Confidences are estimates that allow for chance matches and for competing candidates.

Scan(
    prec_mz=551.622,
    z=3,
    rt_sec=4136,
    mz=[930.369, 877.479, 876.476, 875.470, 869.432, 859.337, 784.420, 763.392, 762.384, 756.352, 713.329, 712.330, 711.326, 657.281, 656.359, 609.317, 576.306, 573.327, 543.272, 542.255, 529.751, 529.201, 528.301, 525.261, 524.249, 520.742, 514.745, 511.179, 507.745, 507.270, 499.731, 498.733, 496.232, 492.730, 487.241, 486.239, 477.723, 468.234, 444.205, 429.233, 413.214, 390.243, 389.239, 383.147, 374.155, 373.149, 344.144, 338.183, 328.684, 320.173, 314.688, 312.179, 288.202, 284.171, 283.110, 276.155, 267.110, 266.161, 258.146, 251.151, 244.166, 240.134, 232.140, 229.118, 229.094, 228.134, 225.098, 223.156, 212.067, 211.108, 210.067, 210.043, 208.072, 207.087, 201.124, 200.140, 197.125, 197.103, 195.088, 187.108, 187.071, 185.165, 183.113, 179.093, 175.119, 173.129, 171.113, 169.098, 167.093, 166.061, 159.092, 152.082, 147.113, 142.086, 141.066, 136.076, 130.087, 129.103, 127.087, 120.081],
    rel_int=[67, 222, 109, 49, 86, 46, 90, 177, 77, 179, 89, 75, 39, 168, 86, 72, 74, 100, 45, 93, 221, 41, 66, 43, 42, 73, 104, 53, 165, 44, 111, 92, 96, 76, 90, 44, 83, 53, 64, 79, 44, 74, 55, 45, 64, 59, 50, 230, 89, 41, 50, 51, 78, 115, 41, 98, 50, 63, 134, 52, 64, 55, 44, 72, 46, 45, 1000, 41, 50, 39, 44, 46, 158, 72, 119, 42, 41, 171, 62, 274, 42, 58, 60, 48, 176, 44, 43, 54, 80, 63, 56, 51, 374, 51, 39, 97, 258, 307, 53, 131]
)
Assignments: 147.113 y1 +K | 284.171 y2 +H | 413.214 y3 +E | 542.255 y4 +E | 657.281 y5 +D | 756.352 y6 +V | 869.432 y7 +L | 429.233 b3 +IK(cm)E | 528.301 b4 +V | 656.359 b5 +Q | 328.684 b5^2 | 784.420 b6 +Q | 129.103 y1-18 | 130.087 y1-17 | 266.161 y2-18 | 524.249 y4-18 | 142.086 b2-17^2 | 320.173 b5-17^2
Sequences that fit:
#1 IK(cm)EVQQLVDEEHK [0.70]
#2 anything else [0.30]
Measured neutral mass: 1651.844 Da

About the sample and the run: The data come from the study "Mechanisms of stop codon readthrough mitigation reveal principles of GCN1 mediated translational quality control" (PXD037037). Species in the dataset: Caenorhabditis elegans and Homo sapiens. Proteins were proteolysed with trypsin. Instrument: Q Exactive HF (fragmentation by HCD).